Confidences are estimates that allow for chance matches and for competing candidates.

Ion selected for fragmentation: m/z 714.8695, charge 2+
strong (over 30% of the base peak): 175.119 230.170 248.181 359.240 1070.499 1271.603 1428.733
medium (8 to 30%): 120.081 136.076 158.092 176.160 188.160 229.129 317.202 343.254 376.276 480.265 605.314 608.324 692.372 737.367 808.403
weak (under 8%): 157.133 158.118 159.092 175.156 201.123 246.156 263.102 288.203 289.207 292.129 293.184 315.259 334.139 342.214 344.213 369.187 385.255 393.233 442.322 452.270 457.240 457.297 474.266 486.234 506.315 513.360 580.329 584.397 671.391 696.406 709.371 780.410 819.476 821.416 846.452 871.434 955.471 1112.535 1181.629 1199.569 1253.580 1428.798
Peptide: (+229.16)-SYQEAFDIAR [99%]
Calculated monoisotopic mass: 1427.7248 Da
Matched intensity: 65%
Bonds covered: 9 of 9
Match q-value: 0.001
Fragment annotation:
- 175.119: y_1
- 246.156: y_2
- 359.240: y_3
- 474.266: y_4
- 692.372: y_6
- 821.416: y_7
- 1112.535: y_9
- 317.202: b_1
- 480.265: b_2
- 608.324: b_3
- 737.367: b_4
- 808.403: b_5
- 955.471: b_6
- 1070.499: b_7
- 158.092: y_1-NH3
- 229.129: y_2-NH3
- 342.214: y_3-NH3
- 457.240: y_4-NH3
- 289.207: a_1
- 452.270: a_2
- 580.329: a_3
- 709.371: a_4
- 780.410: a_5
- 1428.733: p
- 263.102: int(FD)
- 292.129: int(YQ)
- 334.139: int(AFD)
- 120.081: F immonium
- 136.076: Y immonium
- 230.170: whole tag

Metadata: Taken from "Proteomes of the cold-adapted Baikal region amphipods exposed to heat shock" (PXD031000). The sample: organism: Eulimnogammarus verrucosus; material: whole body; mixed conditions: heat shock (24.6 °C, 24 h), control 6 °C before and after exposition, pooled reference. Protein cleavage by trypsin. Acquired on Q Exactive. Charge deconvolution was applied to those fragments whose charge was readable.